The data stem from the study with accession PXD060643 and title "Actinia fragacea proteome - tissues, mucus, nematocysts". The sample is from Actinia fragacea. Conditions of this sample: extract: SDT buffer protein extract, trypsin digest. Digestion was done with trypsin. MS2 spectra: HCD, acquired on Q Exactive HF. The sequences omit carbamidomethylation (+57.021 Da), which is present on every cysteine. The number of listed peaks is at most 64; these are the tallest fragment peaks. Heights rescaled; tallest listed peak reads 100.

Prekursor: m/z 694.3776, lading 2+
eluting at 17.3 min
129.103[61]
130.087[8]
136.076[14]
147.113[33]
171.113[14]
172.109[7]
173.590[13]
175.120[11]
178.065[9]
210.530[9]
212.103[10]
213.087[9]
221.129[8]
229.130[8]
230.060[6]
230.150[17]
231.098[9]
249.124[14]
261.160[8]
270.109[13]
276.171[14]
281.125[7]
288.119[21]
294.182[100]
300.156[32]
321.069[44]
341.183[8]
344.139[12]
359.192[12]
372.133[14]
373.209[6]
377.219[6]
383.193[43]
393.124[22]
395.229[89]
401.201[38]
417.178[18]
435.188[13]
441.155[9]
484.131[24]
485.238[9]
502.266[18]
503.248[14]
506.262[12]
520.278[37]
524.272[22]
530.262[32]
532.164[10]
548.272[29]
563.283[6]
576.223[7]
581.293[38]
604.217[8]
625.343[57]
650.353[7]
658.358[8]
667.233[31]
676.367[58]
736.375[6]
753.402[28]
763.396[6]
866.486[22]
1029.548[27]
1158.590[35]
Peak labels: 175.120 [y1+]; 625.343 [y6+]; 753.402 [y7+]; 866.486 [y8+]; 1029.548 [y9+]; 1158.590 [y10+]; 230.150 [b2+]; 359.192 [b3+]; 763.396 [b6+]; 229.130 [y2-NH3+]; 736.375 [y7-NH3+]; 341.183 [b3-H2O+]; 563.283 [b10-NH3++]; 136.076 [Imm-Y]
Best match: TKEYLQPNPAAR (90%)
Monoisotopic mass: 1386.7256 Da
Precursor mass error: +10.9 ppm
Share of listed intensity explained: 19%
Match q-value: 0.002
Residues the ladder does not order: T1-K2, P7-A11